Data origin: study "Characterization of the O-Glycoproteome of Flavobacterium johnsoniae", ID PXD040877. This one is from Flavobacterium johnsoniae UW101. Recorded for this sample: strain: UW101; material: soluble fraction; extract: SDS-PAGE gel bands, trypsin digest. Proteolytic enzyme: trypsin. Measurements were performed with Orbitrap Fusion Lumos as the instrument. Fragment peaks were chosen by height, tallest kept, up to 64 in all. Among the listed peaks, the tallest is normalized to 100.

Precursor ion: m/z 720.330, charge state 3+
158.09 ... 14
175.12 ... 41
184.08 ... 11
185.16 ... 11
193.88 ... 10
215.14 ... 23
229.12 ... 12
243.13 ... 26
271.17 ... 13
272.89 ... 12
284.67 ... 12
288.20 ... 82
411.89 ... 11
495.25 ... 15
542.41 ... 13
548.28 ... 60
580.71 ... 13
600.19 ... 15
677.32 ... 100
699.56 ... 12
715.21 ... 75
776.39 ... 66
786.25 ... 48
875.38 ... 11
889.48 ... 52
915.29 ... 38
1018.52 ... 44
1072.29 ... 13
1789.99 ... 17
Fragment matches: y1 at 175.12; y2 at 288.20; y4 at 548.28; y5 at 677.32; y6 at 776.39; y7 at 889.48; y8 at 1018.52; b5 at 600.19; b6 at 715.21; b7 at 786.25; b8 at 915.29; y1-17 at 158.09; y2-17 at 271.17; EL-28 internal at 215.14; VE internal at 229.12; EL internal at 243.13
Best match: VDM[Oxidation]VDDAELLELVEMEIR with an aluminium ion in place of three protons (+23.958 Da) (unlocalised)
Match confidence: very likely, 90%
Not ruled out: nothing close
From protein: Elongation factor Tu (tuf, A5FIJ9)
Position in protein: 138-155
Protein's organism: Flavobacterium johnsoniae
Measured neutral mass: 2157.968 Da